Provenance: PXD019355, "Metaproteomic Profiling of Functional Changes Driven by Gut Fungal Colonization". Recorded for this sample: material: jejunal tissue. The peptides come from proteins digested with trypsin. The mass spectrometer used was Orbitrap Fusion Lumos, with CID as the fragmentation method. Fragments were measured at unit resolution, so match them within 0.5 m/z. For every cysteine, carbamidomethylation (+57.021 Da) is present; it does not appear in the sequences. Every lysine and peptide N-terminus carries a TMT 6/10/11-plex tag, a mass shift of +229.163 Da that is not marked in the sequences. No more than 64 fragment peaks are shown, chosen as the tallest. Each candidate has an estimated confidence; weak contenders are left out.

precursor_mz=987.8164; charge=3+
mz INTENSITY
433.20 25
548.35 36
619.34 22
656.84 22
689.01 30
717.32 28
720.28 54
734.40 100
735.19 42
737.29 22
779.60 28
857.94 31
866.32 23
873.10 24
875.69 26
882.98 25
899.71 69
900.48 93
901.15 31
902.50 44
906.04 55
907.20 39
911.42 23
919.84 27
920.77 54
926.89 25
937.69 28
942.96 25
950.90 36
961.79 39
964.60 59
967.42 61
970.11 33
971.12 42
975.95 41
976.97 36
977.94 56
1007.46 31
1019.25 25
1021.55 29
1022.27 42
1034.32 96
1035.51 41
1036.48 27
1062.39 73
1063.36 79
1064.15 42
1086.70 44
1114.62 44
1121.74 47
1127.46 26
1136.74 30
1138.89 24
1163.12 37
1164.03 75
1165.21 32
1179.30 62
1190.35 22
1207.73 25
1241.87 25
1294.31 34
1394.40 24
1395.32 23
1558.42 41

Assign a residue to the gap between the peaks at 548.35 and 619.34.
The step is 70.99; alanine (A) has residue mass 71.04 and matches it.

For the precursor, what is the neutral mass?
M = (m/z − 1.00728) × 3 = 2960.427 Da.

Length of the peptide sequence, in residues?
23 amino acid residues.

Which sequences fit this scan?
DDFLWGVSSSAYQIEGGWDADGK [0.99]

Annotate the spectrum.
433.20 (y2) | 548.35 (y3) | 619.34 (y4) | 689.01 (b11-H2O²⁺) | 717.32 (y5-NH3) | 720.28 (b4) | 734.40 (y5) | 779.60 (b12²⁺) | 899.71 (b14²⁺) | 950.90 (y16²⁺) | 964.60 (b15²⁺) | 1021.55 (b17²⁺) | 1034.32 (y8) | 1035.51 (y8 M+1) | 1062.39 (b7) | 1114.62 (b18²⁺) | 1121.74 (y19²⁺) | 1207.73 (b20²⁺) | 1394.40 (b11) | 1395.32 (b11 M+1)

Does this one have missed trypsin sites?
No.

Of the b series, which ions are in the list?
b4, b7, b11, b12, b14, b15, b17, b18 and b20.

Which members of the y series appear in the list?
y2, y3, y4, y5, y8, y16 and y19.